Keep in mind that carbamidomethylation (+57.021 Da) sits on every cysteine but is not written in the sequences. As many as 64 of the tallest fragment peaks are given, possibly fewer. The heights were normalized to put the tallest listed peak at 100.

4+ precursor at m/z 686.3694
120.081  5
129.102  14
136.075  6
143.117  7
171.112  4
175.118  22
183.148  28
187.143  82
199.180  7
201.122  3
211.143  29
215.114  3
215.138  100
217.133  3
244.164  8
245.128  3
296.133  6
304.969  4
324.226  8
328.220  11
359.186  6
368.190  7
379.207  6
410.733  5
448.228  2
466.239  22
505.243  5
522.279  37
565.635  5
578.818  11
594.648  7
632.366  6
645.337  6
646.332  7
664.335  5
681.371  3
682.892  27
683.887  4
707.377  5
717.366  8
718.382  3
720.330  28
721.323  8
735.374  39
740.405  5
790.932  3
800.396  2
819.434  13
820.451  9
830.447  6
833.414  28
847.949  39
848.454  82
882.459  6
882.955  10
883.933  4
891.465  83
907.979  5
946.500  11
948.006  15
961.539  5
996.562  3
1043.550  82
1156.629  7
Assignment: AVAHSPTALISGGTDTHLVIRPLMER (secure)
Mods: none | Molecular formula: C119H200N36O36S | Monoisotopic mass: 2741.4647 Da | Error: -5.9 ppm | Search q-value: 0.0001 | Measured neutral mass: 2741.448 Da | Order not shown by the fragments: A1-V2, A3-H4, P6-T7, H17-R21, P22-E25
Annotation:
mz,ion
175.118,y1
645.337,y5
632.366,y10^2
682.892,y11^2
740.405,y12^2
790.932,y13^2
819.434,y14^2
847.949,y15^2
565.635,y15^3
891.465,y16^2
594.648,y16^3
948.006,y17^2
171.112,b2
379.207,b4
466.239,b5
664.335,b7
735.374,b8
368.190,b8^2
848.454,b9
961.539,b10
996.562,y8-NH3
882.459,y16-H2O^2
882.955,y16-NH3^2
448.228,b5-H2O
646.332,b7-H2O
717.366,b8-H2O
359.186,b8-H2O^2
830.447,b9-H2O
143.117,a2
707.377,a8
183.148,int(PL-CO)
201.122,int(IS)
211.143,int(PL)
296.133,int(AHS)
Further peaks fit a co-eluting peptide: TIIPLISQCTPK, charge 2, m/z 685.89; its peaks: b2 215.138, y2 244.164, b3 328.220, y4 505.243, y6 720.330, y7 833.414, y8 946.500, y9 1043.550, y10 1156.629

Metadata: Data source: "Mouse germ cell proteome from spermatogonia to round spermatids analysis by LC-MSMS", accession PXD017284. Source species: Mus musculus. Digest: trypsin. Which instrument and fragmentation? Q Exactive HF and HCD.